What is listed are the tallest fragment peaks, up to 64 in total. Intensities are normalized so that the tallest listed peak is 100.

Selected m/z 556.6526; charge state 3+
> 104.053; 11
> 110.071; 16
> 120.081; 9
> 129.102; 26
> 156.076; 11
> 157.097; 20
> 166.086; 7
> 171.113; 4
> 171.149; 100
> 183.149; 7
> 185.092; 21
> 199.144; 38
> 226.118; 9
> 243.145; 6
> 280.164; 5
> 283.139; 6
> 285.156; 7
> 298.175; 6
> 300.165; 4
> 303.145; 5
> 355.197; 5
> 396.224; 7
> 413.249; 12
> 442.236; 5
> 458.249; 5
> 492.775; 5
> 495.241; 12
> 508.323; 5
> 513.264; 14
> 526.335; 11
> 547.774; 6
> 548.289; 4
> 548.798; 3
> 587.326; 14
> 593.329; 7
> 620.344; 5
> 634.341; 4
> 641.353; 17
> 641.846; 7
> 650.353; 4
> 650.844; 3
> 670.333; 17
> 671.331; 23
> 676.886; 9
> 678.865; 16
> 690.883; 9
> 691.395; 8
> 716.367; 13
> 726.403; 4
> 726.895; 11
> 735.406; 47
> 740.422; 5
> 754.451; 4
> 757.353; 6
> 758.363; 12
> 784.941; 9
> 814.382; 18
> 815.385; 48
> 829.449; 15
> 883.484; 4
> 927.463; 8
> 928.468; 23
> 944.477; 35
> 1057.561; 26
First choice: VVLGNKIDLENRQVA
Assignment confidence: 0.99
Mods: none
Molecular formula: C72H126N22O23
Error: -0.4 ppm
Backbone bonds with an ion: 11 of 14
Protein match: Ras-related protein Rab-7a (RAB7A, P51149)
Precursor neutral mass: 1666.936 Da
Marked peaks:
171.113	y2-H2O
171.149	a2
199.144	b2
243.145	internal NK
285.156	internal LGN
300.165	internal GNK
413.249	internal LGNK
587.326	y5
593.329	y10 2+
641.353	y11-H2O 2+
641.846	y11-NH3 2+
650.353	y11 2+
678.865	y12 2+
716.367	y6
726.403	y13-H2O 2+
726.895	y13-NH3 2+
735.406	y13 2+
740.422	b13 2+
784.941	y14 2+
829.449	y7
944.477	y8
1057.561	y9

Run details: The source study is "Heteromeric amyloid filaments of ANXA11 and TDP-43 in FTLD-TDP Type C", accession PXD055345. The sample derives from Homo sapiens. Sample conditions: material: prefrontal cortex, sarkosyl-insoluble filament extract; clinical group: FTLD-TDP type C; extract: sarkosyl-insoluble, chymotrypsin digest; fraction: 4. Proteins were digested with chymotrypsin. Acquisition: HCD on Q Exactive Plus.